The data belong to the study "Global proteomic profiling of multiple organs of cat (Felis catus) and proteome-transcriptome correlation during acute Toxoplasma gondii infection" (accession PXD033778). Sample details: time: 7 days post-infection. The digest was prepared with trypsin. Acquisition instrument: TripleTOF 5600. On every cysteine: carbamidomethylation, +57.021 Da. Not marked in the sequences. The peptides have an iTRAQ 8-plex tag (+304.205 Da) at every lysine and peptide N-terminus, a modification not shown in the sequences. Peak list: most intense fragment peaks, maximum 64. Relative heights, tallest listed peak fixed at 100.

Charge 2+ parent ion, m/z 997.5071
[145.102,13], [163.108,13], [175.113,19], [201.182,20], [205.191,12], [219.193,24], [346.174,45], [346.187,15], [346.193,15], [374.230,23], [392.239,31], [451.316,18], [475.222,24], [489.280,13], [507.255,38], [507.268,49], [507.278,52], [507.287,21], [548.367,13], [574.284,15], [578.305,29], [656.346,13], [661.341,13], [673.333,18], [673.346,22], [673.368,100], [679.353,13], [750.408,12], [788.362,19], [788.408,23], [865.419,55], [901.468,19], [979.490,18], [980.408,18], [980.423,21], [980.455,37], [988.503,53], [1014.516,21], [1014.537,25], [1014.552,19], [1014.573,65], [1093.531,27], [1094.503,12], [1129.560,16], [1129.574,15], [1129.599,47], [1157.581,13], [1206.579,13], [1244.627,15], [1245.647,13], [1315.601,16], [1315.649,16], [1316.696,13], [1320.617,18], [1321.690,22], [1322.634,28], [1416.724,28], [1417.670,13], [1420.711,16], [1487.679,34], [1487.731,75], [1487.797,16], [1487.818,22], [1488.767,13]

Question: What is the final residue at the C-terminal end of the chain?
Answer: The residue is arginine (R).

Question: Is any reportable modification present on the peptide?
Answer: No, nothing to report.

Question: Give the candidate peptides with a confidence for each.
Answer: SDATADDLIDVVEGNR
Confidence: very strong

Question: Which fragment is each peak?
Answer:
346.187	y3
392.239	b1
475.222	y4
507.268	b2
574.284	y5
578.305	b3
656.346	y6-NH3
661.341	b4-H2O
673.368	y6
679.353	b4
750.408	b5
865.419	b6
901.468	y8
980.455	b7
988.503	p-H2O(2+)
1014.552	y9
1093.531	b8
1129.574	y10
1244.627	y11
1315.649	y12
1416.724	y13
1420.711	b11
1487.731	y14

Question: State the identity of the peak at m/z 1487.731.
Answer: It is y14 at m/z 1487.731: the last 14 residues (ATADDLIDVVEGNR), charge 1+.

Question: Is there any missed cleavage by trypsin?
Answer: Zero missed sites.

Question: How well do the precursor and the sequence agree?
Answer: The m/z calculates to 997.5026, so the error is +4.5 ppm.

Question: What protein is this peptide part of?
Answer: Developmentally regulated GTP binding protein 1 (DRG1, A0ABI8AM41), residues 223 to 238.